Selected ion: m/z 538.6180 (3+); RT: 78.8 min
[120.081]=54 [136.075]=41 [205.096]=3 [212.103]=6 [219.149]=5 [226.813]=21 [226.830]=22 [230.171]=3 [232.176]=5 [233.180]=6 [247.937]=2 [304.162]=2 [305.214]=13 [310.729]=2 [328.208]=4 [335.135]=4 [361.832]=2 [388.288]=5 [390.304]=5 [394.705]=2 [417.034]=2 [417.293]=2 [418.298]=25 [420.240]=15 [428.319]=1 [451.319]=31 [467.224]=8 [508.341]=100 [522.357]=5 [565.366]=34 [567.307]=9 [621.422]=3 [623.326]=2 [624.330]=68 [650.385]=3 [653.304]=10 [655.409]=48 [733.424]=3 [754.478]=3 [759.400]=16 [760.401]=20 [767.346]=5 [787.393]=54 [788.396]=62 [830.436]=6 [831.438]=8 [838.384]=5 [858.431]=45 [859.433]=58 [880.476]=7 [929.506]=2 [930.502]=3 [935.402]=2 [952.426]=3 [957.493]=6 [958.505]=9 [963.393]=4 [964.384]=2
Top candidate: (+304.21)-LFPNANWYER
Reliability: near certain
Chemical formula: C70[13C]7H109N17[15N]2O19 | Precursor mass error: -0.1 ppm | Share of listed intensity explained: 23% | Backbone bonds with an ion: 8 of 9 | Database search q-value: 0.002 | Observed mass: 1612.832 Da
Assigned peaks:
[120.081]=54(imm(F)) [136.075]=41(imm(Y)) [205.096]=3(none) [212.103]=6(none) [219.149]=5(none) [226.813]=21(none) [226.830]=22(none) [230.171]=3(none) [232.176]=5(none) [233.180]=6(none) [247.937]=2(none) [304.162]=2(y2) [305.214]=13(cleaved tag) [310.729]=2(none) [328.208]=4(none) [335.135]=4(none) [361.832]=2(none) [388.288]=5(none) [390.304]=5(a1) [394.705]=2(none) [417.034]=2(none) [417.293]=2(none) [418.298]=25(b1) [420.240]=15(none) [428.319]=1(none) [451.319]=31(none) [467.224]=8(y3) [508.341]=100(none) [522.357]=5(none) [565.366]=34(b2) [567.307]=9(none) [621.422]=3(none) [623.326]=2(none) [624.330]=68(none) [650.385]=3(none) [653.304]=10(y4) [655.409]=48(none) [733.424]=3(none) [754.478]=3(none) [759.400]=16(none) [760.401]=20(none) [767.346]=5(y5) [787.393]=54(none) [788.396]=62(none) [830.436]=6(none) [831.438]=8(none) [838.384]=5(y6) [858.431]=45(none) [859.433]=58(none) [880.476]=7(none) [929.506]=2(none) [930.502]=3(none) [935.402]=2(y7-NH3) [952.426]=3(y7) [957.493]=6(none) [958.505]=9(none) [963.393]=4(none) [964.384]=2(none)
Apparently also in the isolation window: (+304.21)-DFGYAVFGK(+304.21) (3+), giving y1 = 451.32, y2 = 508.34, b2 = 567.31, b3 = 624.33, y3 = 655.41, y4 = 754.48, b4 = 787.39, b5 = 858.43, b6 = 957.49

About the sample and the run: Proteolytic enzyme: trypsin. Instrument for these spectra: Orbitrap Fusion Lumos.